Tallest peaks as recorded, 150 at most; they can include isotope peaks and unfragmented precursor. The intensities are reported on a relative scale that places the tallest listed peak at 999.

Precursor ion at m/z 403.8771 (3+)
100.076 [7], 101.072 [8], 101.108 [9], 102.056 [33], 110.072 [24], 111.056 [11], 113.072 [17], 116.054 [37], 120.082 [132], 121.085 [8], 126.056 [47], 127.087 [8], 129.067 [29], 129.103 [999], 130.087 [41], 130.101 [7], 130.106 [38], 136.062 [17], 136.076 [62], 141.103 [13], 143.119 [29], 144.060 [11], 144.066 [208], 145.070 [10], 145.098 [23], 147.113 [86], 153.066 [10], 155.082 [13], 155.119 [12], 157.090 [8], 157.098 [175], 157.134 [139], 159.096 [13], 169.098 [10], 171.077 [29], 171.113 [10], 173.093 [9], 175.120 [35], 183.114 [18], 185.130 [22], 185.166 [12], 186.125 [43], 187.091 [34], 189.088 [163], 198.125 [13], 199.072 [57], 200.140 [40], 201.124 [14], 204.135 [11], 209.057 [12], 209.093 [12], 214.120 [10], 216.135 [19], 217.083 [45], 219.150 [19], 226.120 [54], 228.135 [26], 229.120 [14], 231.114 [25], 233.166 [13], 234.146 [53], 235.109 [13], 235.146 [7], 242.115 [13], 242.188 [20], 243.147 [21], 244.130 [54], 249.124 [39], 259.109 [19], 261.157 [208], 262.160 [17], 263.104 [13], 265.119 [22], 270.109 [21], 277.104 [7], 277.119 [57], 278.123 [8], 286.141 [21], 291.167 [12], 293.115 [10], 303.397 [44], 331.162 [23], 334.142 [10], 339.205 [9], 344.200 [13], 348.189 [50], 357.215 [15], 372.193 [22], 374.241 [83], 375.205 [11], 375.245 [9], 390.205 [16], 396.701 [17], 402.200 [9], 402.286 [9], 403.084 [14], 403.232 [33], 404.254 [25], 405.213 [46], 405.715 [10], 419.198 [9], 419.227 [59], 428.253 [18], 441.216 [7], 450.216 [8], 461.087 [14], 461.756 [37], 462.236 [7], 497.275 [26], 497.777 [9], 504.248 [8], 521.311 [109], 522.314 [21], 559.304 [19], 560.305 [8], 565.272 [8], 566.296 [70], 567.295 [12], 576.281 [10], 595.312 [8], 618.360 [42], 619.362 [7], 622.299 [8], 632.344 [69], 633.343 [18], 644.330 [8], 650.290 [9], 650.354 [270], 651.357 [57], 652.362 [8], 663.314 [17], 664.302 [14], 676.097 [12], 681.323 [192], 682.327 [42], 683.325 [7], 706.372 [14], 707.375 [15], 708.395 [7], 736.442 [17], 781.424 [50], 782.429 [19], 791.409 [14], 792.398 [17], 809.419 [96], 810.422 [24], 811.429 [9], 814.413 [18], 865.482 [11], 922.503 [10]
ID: DTALKDFANSK
Confidence in the match: almost certain, 99%
Other possibilities: none found
Monoisotopic mass: 1208.6037 Da
Explained intensity: 43%
Cleavages seen: 9 of 10
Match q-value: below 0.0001
From protein: GH07821p (mRpS22, Q9VAY9)
Residues: 118-128
Protein's organism: Drosophila melanogaster
Order not fixed by the main ion series: D1-T2
Identified fragments: 101.11 (Imm-K), 120.08 (Imm-F), 121.09 (Imm-F+i), 129.10 (y1-18), 130.09 (y1-17), 130.11 (y1-18+i), 147.11 (y1), 189.09 (a2), 199.07 (b2-18), 216.14 (y2-18), 217.08 (b2), 234.15 (y2), 270.11 (b3-18), 331.16 (y3-17), 334.14 (int. DFA), 348.19 (y3), 357.22 (int. LKD), 396.70 (y7-17(2+)), 402.20 (y4-17), 419.23 (y4), 428.25 (int. ALKD), 461.76 (y8(2+)), 462.24 (int. KDFA), 497.28 (y9(2+)), 497.78 (y9(2+)+i), 566.30 (y5), 567.30 (y5+i), 644.33 (b6), 663.31 (y6-18), 664.30 (y6-17), 681.32 (y6), 682.33 (y6+i), 683.33 (y6+2i), 791.41 (y7-18), 792.40 (y7-17), 809.42 (y7), 810.42 (y7+i), 811.43 (y7+2i), 922.50 (y8)

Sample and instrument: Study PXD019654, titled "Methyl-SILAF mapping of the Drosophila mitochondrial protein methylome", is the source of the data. Derived from Drosophila melanogaster. Protease: trypsin. The peptide ions were fragmented by HCD.